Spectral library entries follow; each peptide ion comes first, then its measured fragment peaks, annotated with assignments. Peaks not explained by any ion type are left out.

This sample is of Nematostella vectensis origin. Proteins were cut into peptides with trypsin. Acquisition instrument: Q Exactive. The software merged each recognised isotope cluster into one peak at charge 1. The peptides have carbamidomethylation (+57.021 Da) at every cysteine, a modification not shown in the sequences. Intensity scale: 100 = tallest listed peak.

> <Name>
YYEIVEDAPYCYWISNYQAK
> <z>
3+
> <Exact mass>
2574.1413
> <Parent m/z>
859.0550
Ion m/z,Height,annotation
185.164,4,internal-IV-CO
200.140,3,y2-H2O
202.082,4,internal-SN
213.160,3,internal-IV
215.139,5,internal-EI-CO
218.150,9,y2
233.129,13,internal-PY-CO
243.134,5,internal-EI
261.123,8,internal-PY
293.112,8,internal-YE
296.106,7,internal-YC-CO
299.139,34,a2
324.101,5,internal-YC
327.134,24,b2
328.198,5,y3-H2O
329.180,8,y3-NH3
344.145,5,internal-VED
346.208,9,y3
350.149,6,internal-YW
365.146,5,internal-SNY
421.153,14,internal-PYC
456.176,34,b3
493.207,7,internal-SNYQ
509.271,11,y4
510.179,4,internal-CYW
541.264,5,a4
569.260,14,b4
584.215,7,internal-PYCY
623.315,17,y5
668.327,8,b5
693.318,5,y6-NH3
710.346,100,y6
796.856,7,y12^2+
823.430,68,y7
912.393,6,b7
983.430,20,b8
992.482,6,y8-NH3
1009.508,50,y8
1172.571,31,y9
1332.598,15,y10
1495.669,7,y11
1592.722,10,y12
1593.724,15,y12 isotope
Match probability: 0.99